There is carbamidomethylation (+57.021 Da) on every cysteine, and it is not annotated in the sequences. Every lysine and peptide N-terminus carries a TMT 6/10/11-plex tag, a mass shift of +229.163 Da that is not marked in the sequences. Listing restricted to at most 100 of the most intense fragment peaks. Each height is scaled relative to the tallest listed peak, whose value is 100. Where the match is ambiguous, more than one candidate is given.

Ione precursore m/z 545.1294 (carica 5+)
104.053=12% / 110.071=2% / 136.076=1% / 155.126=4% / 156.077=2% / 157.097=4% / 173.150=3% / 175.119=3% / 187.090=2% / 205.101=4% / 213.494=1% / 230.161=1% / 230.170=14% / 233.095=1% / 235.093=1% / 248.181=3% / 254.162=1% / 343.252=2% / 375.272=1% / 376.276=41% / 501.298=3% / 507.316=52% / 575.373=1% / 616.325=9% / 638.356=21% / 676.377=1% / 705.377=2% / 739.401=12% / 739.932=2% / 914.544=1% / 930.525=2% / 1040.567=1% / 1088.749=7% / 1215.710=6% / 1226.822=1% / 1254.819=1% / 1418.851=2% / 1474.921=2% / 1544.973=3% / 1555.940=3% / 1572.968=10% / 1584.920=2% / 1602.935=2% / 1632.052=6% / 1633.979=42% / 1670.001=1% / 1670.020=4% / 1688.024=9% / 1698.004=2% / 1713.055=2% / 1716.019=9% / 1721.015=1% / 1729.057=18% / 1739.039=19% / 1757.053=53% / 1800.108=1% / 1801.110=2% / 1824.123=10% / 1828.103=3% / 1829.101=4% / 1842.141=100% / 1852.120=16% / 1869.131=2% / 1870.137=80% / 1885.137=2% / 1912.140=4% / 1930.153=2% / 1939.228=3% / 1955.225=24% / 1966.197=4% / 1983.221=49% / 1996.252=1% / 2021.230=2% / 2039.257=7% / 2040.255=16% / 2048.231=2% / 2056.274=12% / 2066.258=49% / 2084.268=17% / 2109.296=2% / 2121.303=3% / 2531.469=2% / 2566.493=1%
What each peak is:
- immonium M, 104.053
- internal TM-CO, 205.101
- whole tag, 230.170
- internal TM, 233.095
- y2++, 254.162
- y1, 376.276
- b2, 501.298
- y2, 507.316
- b3, 616.325
- y3, 638.356
- y4, 739.401
- b6, 1215.710
- a7, 1544.973
- b7-NH3, 1555.940
- b7, 1572.968
- b8, 1670.020
- a9, 1729.057
- b9-H2O, 1739.039
- b9, 1757.053
- a10, 1842.141
- b10-H2O, 1852.120
- b10, 1870.137
- a11, 1955.225
- b11-NH3, 1966.197
- b11, 1983.221
- a12, 2056.274
- b12-H2O, 2066.258
- b12, 2084.268
Rank 1: RDDKIEKPSLLTMMK (prob. 99%)
Modified residues: only the fixed ones; Molecular formula: C109[13C]16H217N25[15N]4O32S2; Intensity explained: 76%; Protein match: Protein S100-A7 (S100A7, P31151); Location: 23-37; Measured neutral mass: 2720.611 Da; Stretches of unproven order: R1-D2, K4-E6

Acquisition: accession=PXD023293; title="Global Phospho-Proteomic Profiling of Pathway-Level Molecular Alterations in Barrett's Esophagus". Species: Homo sapiens. Sample conditions: material: esophageal biopsy; multiplexed: Barrett's esophagus, paired adjacent normal and non-Barrett's control biopsies. Proteolysis: trypsin. Instrument used: Q Exactive HF-X. The peak lists were processed by MaxQuant, which moves fragments of known charge to their 1+ m/z.